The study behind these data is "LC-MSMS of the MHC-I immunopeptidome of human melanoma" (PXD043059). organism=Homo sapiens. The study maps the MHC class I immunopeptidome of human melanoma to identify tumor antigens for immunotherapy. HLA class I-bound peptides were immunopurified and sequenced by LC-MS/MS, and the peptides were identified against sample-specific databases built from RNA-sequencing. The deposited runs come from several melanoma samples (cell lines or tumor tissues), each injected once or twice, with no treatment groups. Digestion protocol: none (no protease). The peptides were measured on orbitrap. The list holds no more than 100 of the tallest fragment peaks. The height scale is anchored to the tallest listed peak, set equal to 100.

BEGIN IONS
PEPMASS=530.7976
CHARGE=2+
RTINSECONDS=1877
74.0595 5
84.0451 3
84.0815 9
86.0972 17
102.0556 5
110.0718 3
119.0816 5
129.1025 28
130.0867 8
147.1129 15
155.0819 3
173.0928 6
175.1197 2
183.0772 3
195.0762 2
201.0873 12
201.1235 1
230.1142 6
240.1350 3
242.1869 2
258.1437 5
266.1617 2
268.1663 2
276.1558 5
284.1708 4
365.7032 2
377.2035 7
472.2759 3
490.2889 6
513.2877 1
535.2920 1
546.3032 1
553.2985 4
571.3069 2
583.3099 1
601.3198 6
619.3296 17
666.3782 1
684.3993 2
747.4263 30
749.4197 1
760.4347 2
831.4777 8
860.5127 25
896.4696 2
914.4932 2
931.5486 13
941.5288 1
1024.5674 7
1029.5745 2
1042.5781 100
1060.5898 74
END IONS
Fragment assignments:
147.1129: y1 +K
276.1558: y2 +E
377.2035: y3 +T
490.2889: y4 +I
619.3296: y5 +E
747.4263: y6 +K
860.5127: y7 +I
931.5486: y8 +A
201.0873: b2 +EA
571.3069: b5 +IKE
684.3993: b6 +I
914.4932: b8 +TE
129.1025: y1-H2O
130.0867: y1-NH3
258.1437: y2-H2O
472.2759: y4-H2O
601.3198: y5-H2O
365.7032: y6-NH3²⁺
183.0772: b2-H2O
553.2985: b5-H2O
666.3782: b6-H2O
896.4696: b8-H2O
102.0556: a1
173.0928: a2
1060.5898: prec
242.1869: internal IK
74.0595: T immonium
84.0451: E-H2O immonium
84.0815: K-NH3 immonium
86.0972: L/I immonium
First choice: EAIKEITEK [high]
Theoretical neutral mass: 1059.5812 Da | Mass error: -0.5 ppm | Bond coverage: 8 of 8 | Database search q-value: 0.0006 | Source protein: SNW domain-containing protein 1 (SNW1, Q13573) | Position in protein: 138-146 | Taxon: Homo sapiens | Observed mass: 1059.581 Da | Order not shown by the fragments: none